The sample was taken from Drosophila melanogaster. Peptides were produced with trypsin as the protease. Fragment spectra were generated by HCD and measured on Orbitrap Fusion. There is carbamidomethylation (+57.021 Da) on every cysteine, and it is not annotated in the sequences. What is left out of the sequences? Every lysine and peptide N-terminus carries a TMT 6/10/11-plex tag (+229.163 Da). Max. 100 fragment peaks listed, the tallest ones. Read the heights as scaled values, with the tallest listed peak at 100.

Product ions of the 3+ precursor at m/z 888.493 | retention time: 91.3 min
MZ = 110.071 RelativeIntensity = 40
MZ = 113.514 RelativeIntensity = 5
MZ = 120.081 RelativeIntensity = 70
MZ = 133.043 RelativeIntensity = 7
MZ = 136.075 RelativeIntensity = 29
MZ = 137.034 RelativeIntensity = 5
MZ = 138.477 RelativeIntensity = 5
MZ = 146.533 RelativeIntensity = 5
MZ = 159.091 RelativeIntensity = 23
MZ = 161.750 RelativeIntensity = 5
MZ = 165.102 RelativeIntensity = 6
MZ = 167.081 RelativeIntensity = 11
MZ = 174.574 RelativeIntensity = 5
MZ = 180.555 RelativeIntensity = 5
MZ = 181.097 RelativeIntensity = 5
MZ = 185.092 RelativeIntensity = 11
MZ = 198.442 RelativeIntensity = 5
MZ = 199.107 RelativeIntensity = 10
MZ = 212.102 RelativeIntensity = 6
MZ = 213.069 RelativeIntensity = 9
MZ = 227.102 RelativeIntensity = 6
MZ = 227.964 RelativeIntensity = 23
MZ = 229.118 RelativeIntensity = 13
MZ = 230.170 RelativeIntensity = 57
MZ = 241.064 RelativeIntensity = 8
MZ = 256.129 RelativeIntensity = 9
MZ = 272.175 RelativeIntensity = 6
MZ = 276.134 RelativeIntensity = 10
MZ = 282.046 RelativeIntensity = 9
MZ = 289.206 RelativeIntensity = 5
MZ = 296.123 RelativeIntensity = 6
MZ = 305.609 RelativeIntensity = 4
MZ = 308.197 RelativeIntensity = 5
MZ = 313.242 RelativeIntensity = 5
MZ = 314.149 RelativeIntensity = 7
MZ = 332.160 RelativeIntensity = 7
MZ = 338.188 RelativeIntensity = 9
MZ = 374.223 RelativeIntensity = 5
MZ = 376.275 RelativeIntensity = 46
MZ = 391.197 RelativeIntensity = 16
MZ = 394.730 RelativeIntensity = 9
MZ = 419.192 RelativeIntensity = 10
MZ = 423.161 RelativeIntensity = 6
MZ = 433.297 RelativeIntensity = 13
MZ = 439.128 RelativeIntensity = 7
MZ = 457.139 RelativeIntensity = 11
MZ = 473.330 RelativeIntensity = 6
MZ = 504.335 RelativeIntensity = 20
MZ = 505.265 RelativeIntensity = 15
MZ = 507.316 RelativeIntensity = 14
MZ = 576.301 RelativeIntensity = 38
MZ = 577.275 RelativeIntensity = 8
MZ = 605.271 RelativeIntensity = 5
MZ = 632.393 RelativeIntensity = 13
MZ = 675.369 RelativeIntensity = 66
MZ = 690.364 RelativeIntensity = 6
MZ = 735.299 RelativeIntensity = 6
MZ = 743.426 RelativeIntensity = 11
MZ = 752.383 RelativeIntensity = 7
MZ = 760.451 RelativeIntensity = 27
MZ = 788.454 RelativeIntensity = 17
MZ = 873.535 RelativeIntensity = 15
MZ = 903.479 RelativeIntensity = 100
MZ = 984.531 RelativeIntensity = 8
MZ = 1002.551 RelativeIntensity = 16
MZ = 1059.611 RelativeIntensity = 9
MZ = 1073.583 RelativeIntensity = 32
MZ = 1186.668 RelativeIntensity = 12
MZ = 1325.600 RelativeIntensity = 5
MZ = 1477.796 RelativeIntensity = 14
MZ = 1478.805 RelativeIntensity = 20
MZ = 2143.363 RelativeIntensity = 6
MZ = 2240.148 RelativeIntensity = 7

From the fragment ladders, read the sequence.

Neutral precursor mass: 2662.457 Da, from m/z 888.493 at charge 3+.

y series (read from the C-terminus; start 19.018, water plus a proton):
y1 376.275: +357.257 = K(+229.16)
y2 504.335: +128.060 = Q
y3 632.393: +128.058 = Q
y4 760.451: +128.058 = Q
y5 873.535: +113.084 = L/I
y6 1059.611: +186.076 = W
y? 1477.796: +418.185 = a gap of unknown composition
The whole peptide (MH+) lies 1185.67 above the last y ion, matching a gap of unknown composition

b ladder (N-terminus first), start = proton (1.007):
b2 374.223: +373.216 = a gap, perhaps G + S, after taking off the terminal +229.16
b3 505.265: +131.042 = M
b4 576.301: +71.036 = A
b5 675.369: +99.068 = V
b6 788.454: +113.085 = L/I
b7 903.479: +115.025 = D
b8 1002.551: +99.072 = V
b9 1073.583: +71.032 = A
b10 1186.668: +113.085 = L/I

Combined: (373.216 Da)MAVLDVAL(418.185 Da)WLQQQK. These steps give only the mass of each gap. Leu and Ile weigh the same, so both are written L.

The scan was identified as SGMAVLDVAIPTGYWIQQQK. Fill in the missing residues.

[TMT6plex]-SG accounts for the 373.216 gap (calc. 373.216).
PTGY accounts for the 418.185 gap (calc. 418.185).
The whole peptide comes to 2662.456 Da, against 2662.457 measured.

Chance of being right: 99%
Peak labels: 376.275: y1; 504.335: y2; 632.393: y3; 760.451: y4; 873.535: y5; 1059.611: y6; 1477.796: y10; 374.223: b2; 505.265: b3; 576.301: b4; 675.369: b5; 788.454: b6; 903.479: b7; 1002.551: b8; 1073.583: b9; 1186.668: b10; 743.426: y4-NH3; 984.531: b8-H2O; 289.206: a1; 181.097: PT-H2O internal; 199.107: PT internal; 229.118: LD internal; 256.129: PTG internal; 419.192: PTGY internal; 605.271: PTGYW internal; 136.075: imm. Y; 159.091: imm. W; 230.170: tag ion; 1478.805: y10 M+1